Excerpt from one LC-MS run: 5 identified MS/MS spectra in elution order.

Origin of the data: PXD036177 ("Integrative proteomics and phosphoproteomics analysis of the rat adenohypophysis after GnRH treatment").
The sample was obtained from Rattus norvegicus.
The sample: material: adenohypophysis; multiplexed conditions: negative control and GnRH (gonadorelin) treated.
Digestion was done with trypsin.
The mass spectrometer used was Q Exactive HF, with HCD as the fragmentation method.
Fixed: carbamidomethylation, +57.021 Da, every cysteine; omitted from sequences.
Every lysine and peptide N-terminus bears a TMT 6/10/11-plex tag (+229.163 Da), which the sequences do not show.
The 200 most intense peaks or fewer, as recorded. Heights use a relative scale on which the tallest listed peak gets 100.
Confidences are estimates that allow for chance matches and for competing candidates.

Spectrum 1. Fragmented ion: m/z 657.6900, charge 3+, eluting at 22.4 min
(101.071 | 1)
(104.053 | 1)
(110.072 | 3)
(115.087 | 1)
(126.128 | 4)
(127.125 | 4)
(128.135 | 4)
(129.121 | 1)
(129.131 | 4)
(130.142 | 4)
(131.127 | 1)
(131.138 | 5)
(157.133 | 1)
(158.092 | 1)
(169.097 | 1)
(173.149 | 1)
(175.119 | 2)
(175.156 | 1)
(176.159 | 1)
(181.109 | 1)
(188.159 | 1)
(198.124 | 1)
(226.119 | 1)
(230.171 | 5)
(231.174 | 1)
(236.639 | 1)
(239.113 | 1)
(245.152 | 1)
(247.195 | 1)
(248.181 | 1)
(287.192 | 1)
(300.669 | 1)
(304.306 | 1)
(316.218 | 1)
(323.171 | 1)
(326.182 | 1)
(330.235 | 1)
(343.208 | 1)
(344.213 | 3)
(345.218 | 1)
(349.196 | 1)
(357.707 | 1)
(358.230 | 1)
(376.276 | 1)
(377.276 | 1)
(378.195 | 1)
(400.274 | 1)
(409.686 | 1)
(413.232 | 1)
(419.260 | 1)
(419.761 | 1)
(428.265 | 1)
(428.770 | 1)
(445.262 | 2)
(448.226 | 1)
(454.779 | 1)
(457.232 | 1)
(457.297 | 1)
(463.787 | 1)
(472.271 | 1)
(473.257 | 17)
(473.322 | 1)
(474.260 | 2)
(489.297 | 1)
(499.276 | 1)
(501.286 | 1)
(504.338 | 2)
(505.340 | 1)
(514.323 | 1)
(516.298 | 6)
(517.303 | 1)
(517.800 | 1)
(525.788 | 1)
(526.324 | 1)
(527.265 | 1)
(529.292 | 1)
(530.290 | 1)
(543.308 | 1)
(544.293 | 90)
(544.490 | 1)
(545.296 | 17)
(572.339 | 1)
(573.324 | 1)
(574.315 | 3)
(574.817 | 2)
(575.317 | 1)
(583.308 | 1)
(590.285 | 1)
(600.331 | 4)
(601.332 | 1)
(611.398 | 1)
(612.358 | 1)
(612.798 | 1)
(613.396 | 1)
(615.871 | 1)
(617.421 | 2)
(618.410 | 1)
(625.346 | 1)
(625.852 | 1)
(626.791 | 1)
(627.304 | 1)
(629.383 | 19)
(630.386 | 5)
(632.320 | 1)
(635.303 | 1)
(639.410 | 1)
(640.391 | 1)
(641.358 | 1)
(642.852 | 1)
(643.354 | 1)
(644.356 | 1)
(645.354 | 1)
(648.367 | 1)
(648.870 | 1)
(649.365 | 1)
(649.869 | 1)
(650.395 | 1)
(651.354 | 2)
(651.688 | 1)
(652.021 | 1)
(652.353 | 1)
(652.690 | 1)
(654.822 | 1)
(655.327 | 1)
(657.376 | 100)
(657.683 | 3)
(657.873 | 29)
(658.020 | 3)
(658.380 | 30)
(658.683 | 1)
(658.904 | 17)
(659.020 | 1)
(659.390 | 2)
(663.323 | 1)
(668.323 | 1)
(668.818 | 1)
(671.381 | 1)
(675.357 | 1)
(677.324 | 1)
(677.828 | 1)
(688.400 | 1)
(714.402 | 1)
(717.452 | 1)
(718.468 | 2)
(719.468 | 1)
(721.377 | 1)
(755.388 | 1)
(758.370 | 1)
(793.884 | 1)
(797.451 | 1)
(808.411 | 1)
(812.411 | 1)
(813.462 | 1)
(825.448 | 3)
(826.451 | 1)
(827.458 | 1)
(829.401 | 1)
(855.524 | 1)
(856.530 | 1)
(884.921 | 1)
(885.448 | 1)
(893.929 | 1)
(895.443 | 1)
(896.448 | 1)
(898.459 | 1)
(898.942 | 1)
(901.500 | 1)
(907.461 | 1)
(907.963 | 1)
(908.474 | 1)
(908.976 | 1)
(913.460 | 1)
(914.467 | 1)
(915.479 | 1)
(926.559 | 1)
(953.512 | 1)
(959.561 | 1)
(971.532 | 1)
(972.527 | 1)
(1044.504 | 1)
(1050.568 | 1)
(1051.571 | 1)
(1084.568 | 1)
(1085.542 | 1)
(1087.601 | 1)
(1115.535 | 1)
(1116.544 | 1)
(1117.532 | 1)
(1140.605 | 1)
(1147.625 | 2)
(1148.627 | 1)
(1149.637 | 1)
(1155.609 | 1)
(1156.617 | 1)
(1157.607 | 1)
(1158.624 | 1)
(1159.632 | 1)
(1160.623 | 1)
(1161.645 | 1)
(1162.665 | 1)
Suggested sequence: GNQPEGTMAHTIQK at M+1 (probable)
Explained peaks:
101.071	Q immonium
104.053	M immonium
110.072	H immonium
126.128	tag reporter
127.125	tag reporter
128.135	tag reporter
129.131	tag reporter
130.142	tag reporter
131.138	tag reporter
230.171	intact tag
231.174	intact tag+i
287.192	b1
376.276	y1
377.276	y1+i
419.260	y5-18^2
419.761	y5-18^2+i
428.265	y5^2
428.770	y5^2+i
454.779	y6-18^2
463.787	y6^2
504.338	y2
505.340	y2+i
529.292	b3
530.290	b3+i
617.421	y3
651.354	precursor-18^3
651.688	precursor-18^3+i
652.021	precursor-18^3+2i
652.353	precursor-18^3+3i
668.323	b11-18^2
677.324	b11^2
677.828	b11^2+i
718.468	y4
719.468	y4+i
755.388	b5
812.411	b6
855.524	y5
856.530	y5+i
895.443	b7-18
896.448	b7-18+i
913.460	b7
914.467	b7+i
926.559	y6
1044.504	b8
1115.535	b9
1116.544	b9+i

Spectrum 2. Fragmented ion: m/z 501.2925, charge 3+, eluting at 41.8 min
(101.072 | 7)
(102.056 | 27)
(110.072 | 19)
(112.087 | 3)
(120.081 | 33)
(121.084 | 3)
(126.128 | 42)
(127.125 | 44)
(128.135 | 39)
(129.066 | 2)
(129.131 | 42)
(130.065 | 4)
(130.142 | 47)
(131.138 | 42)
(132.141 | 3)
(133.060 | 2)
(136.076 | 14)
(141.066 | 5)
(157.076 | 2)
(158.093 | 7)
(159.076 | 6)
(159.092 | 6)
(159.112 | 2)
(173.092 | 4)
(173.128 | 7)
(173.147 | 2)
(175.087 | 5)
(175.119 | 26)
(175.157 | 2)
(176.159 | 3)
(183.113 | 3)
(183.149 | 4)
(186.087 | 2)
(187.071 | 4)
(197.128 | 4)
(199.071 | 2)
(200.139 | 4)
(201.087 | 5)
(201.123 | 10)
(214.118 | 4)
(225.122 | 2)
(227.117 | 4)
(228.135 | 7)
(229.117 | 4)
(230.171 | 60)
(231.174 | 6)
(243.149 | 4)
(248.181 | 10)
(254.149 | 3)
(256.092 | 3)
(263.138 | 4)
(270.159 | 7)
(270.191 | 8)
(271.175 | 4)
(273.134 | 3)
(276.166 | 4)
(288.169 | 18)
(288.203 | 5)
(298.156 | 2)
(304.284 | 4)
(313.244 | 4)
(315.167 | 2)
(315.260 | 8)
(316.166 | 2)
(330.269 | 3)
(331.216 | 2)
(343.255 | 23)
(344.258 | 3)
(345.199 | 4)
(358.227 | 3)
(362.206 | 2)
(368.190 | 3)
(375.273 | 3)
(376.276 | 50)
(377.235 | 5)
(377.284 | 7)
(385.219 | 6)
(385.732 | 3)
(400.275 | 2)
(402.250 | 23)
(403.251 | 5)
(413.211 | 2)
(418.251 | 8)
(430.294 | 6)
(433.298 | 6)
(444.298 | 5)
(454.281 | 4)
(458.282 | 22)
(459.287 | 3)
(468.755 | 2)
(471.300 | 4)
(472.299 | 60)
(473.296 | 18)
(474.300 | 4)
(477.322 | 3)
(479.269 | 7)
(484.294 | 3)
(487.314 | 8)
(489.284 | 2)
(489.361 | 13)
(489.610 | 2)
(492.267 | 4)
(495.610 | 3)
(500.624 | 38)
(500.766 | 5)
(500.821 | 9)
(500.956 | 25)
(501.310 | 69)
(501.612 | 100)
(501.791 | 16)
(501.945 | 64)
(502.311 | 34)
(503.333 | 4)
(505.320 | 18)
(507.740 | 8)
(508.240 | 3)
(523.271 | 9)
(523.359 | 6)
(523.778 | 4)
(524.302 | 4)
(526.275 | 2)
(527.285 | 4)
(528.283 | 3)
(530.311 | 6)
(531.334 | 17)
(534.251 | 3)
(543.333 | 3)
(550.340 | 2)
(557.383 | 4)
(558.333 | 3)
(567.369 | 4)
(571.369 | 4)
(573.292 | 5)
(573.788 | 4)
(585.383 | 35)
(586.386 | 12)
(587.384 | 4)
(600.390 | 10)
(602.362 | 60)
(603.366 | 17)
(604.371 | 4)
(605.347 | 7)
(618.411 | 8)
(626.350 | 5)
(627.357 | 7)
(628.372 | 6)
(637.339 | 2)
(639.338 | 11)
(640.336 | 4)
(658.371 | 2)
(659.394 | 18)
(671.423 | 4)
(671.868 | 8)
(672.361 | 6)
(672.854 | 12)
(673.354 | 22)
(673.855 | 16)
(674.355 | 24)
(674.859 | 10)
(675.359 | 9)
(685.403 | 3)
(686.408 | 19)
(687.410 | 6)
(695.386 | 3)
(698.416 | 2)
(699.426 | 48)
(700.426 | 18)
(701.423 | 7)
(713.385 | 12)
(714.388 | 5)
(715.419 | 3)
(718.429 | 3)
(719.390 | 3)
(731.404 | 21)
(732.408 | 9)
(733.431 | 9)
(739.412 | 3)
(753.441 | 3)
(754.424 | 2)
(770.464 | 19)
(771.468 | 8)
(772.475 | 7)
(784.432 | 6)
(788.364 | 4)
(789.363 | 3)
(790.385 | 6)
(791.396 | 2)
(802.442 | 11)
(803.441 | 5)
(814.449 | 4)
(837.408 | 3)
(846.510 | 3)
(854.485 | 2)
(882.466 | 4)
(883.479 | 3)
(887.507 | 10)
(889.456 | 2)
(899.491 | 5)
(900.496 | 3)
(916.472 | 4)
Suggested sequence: IELNAETVNLR at M+1 (confident)
Explained peaks:
102.056	E immonium
112.087	R-17 immonium
126.128	tag reporter
127.125	tag reporter
128.135	tag reporter
129.131	tag reporter
130.142	tag reporter
131.138	tag reporter
132.141	tag reporter+i
158.093	y1-17
175.119	y1
230.171	intact tag
231.174	intact tag+i
270.191	y2-18
271.175	y2-17
288.203	y2
315.167	internal-TVN
315.260	a1
343.255	b1
344.258	b1+i
385.219	y3-17
402.250	y3
403.251	y3+i
444.298	a2
454.281	b2-18
472.299	b2
484.294	y4-17
500.956	precursor^3
557.383	a3
567.369	b3-18
585.383	b3
586.386	b3+i
602.362	y5
603.366	y5+i
604.371	y5+2i
699.426	b4
700.426	b4+i
701.423	b4+2i
713.385	y6-18
714.388	y6-18+i
731.404	y6
732.408	y6+i
753.441	b5-17
770.464	b5
771.468	b5+i
772.475	b5+2i
784.432	y7-18
802.442	y7
803.441	y7+i
882.466	b6-17

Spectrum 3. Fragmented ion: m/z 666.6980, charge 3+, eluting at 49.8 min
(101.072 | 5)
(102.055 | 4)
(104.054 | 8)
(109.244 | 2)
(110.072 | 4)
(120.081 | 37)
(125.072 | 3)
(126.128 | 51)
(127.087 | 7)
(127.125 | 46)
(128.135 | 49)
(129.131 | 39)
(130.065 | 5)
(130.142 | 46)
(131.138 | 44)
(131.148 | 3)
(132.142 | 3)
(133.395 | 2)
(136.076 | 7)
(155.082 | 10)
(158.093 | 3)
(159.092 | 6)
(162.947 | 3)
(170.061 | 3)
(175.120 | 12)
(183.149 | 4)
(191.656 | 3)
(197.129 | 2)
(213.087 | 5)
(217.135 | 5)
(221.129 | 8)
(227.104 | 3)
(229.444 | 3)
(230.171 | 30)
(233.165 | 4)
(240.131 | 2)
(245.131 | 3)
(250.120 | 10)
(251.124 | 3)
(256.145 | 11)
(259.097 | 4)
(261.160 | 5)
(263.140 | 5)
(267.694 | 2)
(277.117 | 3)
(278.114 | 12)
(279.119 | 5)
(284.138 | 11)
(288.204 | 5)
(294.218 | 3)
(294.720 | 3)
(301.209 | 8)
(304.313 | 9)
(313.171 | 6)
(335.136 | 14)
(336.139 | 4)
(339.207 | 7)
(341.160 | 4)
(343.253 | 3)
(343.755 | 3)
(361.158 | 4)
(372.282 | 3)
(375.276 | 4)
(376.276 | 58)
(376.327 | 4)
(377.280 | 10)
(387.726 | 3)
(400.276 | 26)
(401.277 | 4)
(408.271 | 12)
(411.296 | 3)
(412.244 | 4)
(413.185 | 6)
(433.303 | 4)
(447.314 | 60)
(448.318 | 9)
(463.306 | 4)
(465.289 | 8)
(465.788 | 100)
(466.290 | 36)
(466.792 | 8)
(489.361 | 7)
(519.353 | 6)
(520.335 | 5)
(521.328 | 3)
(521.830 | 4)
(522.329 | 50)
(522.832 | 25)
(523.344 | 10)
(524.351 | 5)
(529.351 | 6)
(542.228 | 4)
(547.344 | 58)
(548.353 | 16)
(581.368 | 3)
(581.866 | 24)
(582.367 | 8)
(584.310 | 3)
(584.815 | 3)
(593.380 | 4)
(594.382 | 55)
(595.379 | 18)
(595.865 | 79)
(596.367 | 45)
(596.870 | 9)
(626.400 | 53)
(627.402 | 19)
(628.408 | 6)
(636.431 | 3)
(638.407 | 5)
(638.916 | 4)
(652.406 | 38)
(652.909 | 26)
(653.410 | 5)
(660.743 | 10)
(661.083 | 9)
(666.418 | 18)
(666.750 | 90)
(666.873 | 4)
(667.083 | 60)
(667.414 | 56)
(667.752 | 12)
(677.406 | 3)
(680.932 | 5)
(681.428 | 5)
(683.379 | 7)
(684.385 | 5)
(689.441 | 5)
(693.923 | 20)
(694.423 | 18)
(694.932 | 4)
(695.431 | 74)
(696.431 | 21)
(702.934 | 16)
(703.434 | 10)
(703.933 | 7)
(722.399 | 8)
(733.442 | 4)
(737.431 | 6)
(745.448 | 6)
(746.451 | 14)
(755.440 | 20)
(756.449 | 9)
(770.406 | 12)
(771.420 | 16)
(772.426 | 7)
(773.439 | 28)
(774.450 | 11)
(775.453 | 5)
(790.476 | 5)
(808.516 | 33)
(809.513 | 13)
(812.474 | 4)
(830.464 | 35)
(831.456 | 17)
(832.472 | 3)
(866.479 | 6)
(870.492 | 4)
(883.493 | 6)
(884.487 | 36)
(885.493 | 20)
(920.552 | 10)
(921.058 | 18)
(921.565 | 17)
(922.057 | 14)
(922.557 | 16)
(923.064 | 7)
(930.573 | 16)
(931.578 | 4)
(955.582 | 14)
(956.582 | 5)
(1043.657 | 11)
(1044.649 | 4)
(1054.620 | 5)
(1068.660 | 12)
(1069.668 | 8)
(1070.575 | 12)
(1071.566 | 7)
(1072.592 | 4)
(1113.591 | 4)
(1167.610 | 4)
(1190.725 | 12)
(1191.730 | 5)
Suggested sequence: AVFPEGPWEEPLQLR at M+1 (confident)
Explained peaks:
101.072	Q immonium
102.055	E immonium
120.081	F immonium
126.128	tag reporter
127.125	tag reporter
128.135	tag reporter
129.131	tag reporter
130.142	tag reporter
131.138	tag reporter
131.148	tag reporter
132.142	tag reporter+i
158.093	y1-17
159.092	W immonium
175.120	y1
230.171	intact tag
288.204	y2
301.209	b1
339.207	internal-PLQ
341.160	internal-GPW
372.282	a2
400.276	b2
401.277	b2+i
413.185	internal-PWE
519.353	a3
529.351	y4
542.228	internal-PWEE
547.344	b3
584.310	y9^2
584.815	y9^2+i
626.400	y5
627.402	y5+i
628.408	y5+2i
737.431	y6-18
745.448	a5
746.451	a5+i
755.440	y6
756.449	y6+i
773.439	b5
830.464	b6
866.479	y7-18
884.487	y7
885.493	y7+i
1070.575	y8
1113.591	b8
1167.610	y9

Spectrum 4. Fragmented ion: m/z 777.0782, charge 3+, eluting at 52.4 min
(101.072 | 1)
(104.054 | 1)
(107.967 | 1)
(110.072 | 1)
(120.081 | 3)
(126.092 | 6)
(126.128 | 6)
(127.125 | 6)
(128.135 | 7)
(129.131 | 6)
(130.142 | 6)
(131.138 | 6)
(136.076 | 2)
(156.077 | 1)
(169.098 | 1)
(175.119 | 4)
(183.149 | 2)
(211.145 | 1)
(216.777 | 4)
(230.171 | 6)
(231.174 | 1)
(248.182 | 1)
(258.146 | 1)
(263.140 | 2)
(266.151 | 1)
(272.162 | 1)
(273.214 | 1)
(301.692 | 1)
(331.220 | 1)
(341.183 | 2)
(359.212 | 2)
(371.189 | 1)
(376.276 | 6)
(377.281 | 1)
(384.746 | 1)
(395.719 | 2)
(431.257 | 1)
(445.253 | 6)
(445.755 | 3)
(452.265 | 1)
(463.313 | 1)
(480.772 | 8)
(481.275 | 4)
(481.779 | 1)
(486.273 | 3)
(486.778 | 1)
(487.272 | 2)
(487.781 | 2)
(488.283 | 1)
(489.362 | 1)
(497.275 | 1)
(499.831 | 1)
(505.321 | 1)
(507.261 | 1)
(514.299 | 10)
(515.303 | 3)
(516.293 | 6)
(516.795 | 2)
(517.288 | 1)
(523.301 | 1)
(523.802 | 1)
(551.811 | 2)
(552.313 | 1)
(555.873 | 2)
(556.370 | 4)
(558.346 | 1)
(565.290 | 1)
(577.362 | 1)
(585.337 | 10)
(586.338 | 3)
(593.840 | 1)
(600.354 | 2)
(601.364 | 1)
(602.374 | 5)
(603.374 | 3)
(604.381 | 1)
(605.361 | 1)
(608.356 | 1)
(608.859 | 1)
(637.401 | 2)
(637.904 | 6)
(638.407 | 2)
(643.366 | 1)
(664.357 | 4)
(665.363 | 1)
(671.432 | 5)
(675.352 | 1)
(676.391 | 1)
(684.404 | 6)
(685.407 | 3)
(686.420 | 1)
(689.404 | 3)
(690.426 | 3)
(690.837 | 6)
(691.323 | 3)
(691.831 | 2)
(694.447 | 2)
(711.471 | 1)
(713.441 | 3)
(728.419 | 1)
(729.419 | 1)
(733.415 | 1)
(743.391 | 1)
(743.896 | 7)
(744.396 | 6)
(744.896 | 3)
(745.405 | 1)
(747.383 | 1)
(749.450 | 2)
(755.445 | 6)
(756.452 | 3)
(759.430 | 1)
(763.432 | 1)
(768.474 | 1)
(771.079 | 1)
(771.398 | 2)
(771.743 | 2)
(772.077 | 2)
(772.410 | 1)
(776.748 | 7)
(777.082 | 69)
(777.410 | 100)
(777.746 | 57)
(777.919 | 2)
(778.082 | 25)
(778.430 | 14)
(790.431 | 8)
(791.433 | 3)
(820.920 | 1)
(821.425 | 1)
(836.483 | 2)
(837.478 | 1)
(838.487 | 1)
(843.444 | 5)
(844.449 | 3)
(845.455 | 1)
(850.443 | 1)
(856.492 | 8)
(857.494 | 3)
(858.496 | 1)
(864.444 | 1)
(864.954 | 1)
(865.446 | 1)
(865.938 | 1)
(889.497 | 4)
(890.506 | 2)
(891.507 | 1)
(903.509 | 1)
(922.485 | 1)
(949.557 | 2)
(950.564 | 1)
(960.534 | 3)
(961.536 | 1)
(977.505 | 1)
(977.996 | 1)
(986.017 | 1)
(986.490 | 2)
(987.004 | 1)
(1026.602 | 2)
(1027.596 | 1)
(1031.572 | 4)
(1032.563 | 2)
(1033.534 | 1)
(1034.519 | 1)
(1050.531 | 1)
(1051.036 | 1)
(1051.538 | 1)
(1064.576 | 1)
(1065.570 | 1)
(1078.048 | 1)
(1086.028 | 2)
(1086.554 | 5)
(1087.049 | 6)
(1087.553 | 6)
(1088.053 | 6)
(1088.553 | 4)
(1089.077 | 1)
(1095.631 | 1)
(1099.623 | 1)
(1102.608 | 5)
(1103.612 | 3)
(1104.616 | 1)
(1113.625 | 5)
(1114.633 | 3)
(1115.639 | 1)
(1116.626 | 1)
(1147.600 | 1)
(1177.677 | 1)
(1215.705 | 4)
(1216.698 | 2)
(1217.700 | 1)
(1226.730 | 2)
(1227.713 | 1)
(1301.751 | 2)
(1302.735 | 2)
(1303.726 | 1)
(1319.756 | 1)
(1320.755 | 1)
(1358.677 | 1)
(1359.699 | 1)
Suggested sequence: EQLQDMGLVDLFSPEK with a sodium ion in place of a proton (+21.982 Da) (unlocalised) (probable)
Explained peaks:
101.072	Q immonium
104.054	M immonium
120.081	F immonium
126.128	tag reporter
127.125	tag reporter
128.135	tag reporter
129.131	tag reporter
130.142	tag reporter
131.138	tag reporter
230.171	intact tag
231.174	intact tag+i
301.692	y3^2
331.220	a1
359.212	b1
376.276	y1
377.281	y1+i
505.321	y2
585.337	y3-17
586.338	y3-17+i
600.354	b3
602.374	y3
603.374	y3+i
604.381	y3+2i
689.404	y4
728.419	b4
729.419	b4+i
743.896	y11^2
744.396	y11^2+i
744.896	y11^2+2i
771.079	precursor-18^3
771.398	precursor-17^3
777.082	precursor^3
777.410	precursor^3+i
777.746	precursor^3+2i
778.082	precursor^3+3i
836.483	y5
843.444	b5
844.449	b5+i
845.455	b5+2i
949.557	y6
950.564	y6+i
977.505	y15-17^2
986.017	y15^2
1086.554	y7
1087.553	y7+i
1088.553	y7+2i

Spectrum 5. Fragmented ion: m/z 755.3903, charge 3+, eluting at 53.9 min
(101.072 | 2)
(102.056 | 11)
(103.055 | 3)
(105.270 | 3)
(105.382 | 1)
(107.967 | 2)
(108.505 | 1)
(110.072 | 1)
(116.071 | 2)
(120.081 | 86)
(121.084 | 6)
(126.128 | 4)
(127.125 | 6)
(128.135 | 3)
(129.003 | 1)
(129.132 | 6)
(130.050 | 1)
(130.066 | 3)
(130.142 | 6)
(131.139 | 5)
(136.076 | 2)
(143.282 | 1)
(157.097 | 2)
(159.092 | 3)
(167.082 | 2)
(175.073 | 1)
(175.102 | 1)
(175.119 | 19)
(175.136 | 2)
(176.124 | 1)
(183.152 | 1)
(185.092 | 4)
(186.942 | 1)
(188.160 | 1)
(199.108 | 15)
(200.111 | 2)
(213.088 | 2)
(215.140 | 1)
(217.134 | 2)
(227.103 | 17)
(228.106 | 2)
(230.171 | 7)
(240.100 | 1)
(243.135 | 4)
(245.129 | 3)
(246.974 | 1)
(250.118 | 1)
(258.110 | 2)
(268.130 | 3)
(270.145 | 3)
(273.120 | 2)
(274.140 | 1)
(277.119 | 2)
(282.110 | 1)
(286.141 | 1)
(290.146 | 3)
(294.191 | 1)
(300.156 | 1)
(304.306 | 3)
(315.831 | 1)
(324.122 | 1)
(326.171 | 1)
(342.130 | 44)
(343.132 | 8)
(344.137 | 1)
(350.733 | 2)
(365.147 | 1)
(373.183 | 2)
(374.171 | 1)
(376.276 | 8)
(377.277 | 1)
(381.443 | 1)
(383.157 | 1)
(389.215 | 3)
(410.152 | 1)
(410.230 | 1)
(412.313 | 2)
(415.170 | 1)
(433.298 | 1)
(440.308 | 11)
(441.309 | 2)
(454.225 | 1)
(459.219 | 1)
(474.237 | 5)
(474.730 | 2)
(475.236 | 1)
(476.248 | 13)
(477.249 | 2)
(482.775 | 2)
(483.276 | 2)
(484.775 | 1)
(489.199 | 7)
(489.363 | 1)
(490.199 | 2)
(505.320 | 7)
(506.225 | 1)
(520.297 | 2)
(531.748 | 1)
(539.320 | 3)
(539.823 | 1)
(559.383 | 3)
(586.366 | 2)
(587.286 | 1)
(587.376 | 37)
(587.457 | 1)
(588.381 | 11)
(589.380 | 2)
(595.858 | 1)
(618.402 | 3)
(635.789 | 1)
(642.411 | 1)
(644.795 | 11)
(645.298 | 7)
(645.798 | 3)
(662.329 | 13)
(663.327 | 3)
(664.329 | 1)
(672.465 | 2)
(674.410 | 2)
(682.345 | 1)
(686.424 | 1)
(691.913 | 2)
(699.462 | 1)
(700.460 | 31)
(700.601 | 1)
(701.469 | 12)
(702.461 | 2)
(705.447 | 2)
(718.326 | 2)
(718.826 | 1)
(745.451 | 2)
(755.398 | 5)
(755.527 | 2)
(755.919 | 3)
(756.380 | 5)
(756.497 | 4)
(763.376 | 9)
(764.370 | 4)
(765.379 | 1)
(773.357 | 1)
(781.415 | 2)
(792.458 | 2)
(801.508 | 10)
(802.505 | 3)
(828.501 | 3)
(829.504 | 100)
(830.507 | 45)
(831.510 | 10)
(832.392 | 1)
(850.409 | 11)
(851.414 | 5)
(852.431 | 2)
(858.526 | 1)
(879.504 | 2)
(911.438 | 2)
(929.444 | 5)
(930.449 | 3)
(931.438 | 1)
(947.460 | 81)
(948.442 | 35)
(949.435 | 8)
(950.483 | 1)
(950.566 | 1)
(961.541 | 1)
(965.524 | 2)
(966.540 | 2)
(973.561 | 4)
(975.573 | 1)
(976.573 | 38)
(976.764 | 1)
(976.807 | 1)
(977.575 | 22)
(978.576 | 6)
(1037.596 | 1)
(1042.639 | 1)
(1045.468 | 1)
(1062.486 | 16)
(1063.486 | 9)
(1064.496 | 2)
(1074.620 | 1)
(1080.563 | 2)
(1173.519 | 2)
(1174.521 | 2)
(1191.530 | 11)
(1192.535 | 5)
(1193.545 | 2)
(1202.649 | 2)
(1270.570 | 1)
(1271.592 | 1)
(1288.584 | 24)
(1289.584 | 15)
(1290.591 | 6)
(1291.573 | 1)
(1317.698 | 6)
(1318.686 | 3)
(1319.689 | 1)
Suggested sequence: PLFLEFPEDPSTWSVDR (confident)
Explained peaks:
102.056	E immonium
120.081	F immonium
121.084	F immonium+i
126.128	tag reporter
127.125	tag reporter
128.135	tag reporter
129.132	tag reporter
130.142	tag reporter
131.139	tag reporter
157.097	internal-PS-28
159.092	W immonium
167.082	internal-PS-18
175.119	y1
176.124	y1+i
185.092	internal-PS
199.108	internal-PE-28
200.111	internal-PE-28+i
213.088	internal-DP
215.140	internal-LE-28
217.134	internal-FP-28
227.103	internal-PE
228.106	internal-PE+i
230.171	intact tag
243.135	internal-LE
245.129	internal-FP
268.130	internal-PST-18
273.120	y2-17
277.119	internal-EF
286.141	internal-PST
290.146	y2
324.122	internal-PED-18
342.130	internal-PED
343.132	internal-PED+i
344.137	internal-PED+2i
373.183	y6-18^2
374.171	internal-EFP
389.215	y3
412.313	a2
440.308	b2
441.309	b2+i
459.219	y4-17
474.237	y8^2
476.248	y4
477.249	y4+i
489.199	internal-FPED
490.199	internal-FPED+i
531.748	y9^2
559.383	a3
587.376	b3
588.381	b3+i
589.380	b3+2i
635.789	y11-18^2
644.795	y11^2
645.298	y11^2+i
645.798	y11^2+2i
662.329	y5
663.327	y5+i
664.329	y5+2i
672.465	a4
700.460	b4
701.469	b4+i
718.326	y12^2
718.826	y12^2+i
763.376	y6
801.508	a5
802.505	a5+i
829.504	b5
830.507	b5+i
831.510	b5+2i
832.392	y7-18
850.409	y7
851.414	y7+i
929.444	y8-18
930.449	y8-18+i
947.460	y8
976.573	b6
977.575	b6+i
978.576	b6+2i
1045.468	y9-17
1062.486	y9
1063.486	y9+i
1064.496	y9+2i
1173.519	y10-18
1174.521	y10-18+i
1191.530	y10
1192.535	y10+i
1193.545	y10+2i
1270.570	y11-18
1288.584	y11
1289.584	y11+i
1290.591	y11+2i
1317.698	b9